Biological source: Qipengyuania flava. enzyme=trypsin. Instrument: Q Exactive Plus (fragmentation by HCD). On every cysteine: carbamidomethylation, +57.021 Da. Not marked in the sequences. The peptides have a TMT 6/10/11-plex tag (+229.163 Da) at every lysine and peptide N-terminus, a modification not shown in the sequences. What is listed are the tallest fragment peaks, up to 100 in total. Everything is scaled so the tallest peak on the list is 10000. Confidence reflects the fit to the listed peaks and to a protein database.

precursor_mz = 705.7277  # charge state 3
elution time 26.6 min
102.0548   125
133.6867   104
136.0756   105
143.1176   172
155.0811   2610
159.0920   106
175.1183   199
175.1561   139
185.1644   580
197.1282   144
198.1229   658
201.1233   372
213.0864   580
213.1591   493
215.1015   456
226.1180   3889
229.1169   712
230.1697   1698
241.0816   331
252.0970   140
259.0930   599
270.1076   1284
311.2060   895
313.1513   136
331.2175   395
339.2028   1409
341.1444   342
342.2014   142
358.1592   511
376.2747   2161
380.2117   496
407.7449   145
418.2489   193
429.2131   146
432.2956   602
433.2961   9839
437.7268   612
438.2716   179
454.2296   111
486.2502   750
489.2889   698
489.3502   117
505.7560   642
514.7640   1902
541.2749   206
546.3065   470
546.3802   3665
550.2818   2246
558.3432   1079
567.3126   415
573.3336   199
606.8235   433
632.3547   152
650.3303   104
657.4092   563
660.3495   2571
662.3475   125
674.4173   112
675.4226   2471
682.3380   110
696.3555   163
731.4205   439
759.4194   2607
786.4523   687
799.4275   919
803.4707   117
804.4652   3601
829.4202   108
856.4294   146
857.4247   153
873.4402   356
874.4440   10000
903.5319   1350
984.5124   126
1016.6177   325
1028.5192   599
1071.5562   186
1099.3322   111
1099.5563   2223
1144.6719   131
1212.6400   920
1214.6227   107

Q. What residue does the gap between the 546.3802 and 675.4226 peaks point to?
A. The match is glutamate (E): gap 129.0424, residue mass 129.0426.

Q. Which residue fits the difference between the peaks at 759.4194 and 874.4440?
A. A gap of 115.0246 fits aspartate (D), residue mass 115.0269.

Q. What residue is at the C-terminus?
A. K (lysine).

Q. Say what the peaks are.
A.
m/z 376.27: y1 +K
m/z 433.30: y2 +G
m/z 546.38: y3 +I
m/z 675.42: y4 +E
m/z 804.47: y5 +E
m/z 903.53: y6 +V
m/z 1016.62: y7 +L
m/z 1144.67: y9 +GA
m/z 331.22: b1 +T
m/z 418.25: b2 +S
m/z 489.29: b3 +A
m/z 546.31: b4 +G
m/z 660.35: b5 +N
m/z 759.42: b6 +V
m/z 874.44: b7 +D
m/z 1028.52: b9 +PG
m/z 1099.56: b10 +A
m/z 1212.64: b11 +L
m/z 657.41: y4-H2O
m/z 786.45: y5-H2O
m/z 856.43: b7-H2O
m/z 857.42: b7-NH3
m/z 632.35: a5
m/z 731.42: a6
m/z 1071.56: a10
m/z 155.08: internal-PG
m/z 185.16: internal-LV-CO
m/z 201.12: internal-VE-CO
m/z 213.09: internal-DP
m/z 213.16: internal-LV
m/z 215.10: internal-VD
m/z 226.12: internal-PGA
m/z 229.12: internal-VE
m/z 241.08: internal-EE-H2O
m/z 259.09: internal-EE
m/z 270.11: internal-DPG
m/z 339.20: internal-PGAL
m/z 341.14: internal-DPGA
m/z 342.20: internal-LVE
m/z 358.16: internal-VEE
m/z 438.27: internal-PGALV
m/z 567.31: internal-PGALVE
m/z 102.05: immonium E
m/z 230.17: cleaved tag

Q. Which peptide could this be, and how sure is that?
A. TSAGNVDPGALVEEIGK
Estimated probability: 0.99

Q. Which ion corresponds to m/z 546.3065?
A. m/z 546.3065 = b4; the first 4 residues (TSAG), charge 1+.